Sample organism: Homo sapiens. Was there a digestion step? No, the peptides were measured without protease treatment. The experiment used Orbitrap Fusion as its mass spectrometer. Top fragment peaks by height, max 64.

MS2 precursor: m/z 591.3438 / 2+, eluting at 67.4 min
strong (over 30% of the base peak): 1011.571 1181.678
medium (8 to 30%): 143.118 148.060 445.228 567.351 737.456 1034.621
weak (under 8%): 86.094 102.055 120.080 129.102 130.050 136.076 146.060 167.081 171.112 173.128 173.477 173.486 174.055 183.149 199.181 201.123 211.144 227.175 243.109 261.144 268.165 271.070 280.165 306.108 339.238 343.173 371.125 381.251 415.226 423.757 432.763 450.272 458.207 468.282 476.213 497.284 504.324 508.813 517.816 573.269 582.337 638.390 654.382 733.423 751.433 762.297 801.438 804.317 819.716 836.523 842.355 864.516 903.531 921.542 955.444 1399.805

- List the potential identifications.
  GLPIKEVPSLE
Confidence: 99%
Alternative assignments: nothing close

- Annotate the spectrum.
  * 86.094 = L/I immonium
* 102.055 = E immonium
* 130.050 = y1-H2O
* 143.118 = a2
* 148.060 = y1
* 171.112 = b2
* 173.128 = int(SL-CO)
* 183.149 = int(LP-CO)
* 201.123 = int(SL)
* 211.144 = int(LP)
* 261.144 = y2
* 268.165 = b3
* 339.238 = int(PIK)
* 381.251 = b4
* 445.228 = y4
* 468.282 = int(PIKE)
* 497.284 = y9-H2O(2+)
* 508.813 = b10-H2O(2+)
* 517.816 = b10(2+)
* 567.351 = int(PIKEV)
* 582.337 = precursor-H2O(2+)
* 638.390 = b6
* 737.456 = b7
* 801.438 = y7
* 903.531 = b9-H2O
* 921.542 = b9
* 1011.571 = y9
* 1034.621 = b10
* 1181.678 = precursor

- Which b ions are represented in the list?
  b2, b3, b4, b6, b7, b9 and b10.

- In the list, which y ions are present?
  y1, y2, y4, y7 and y9.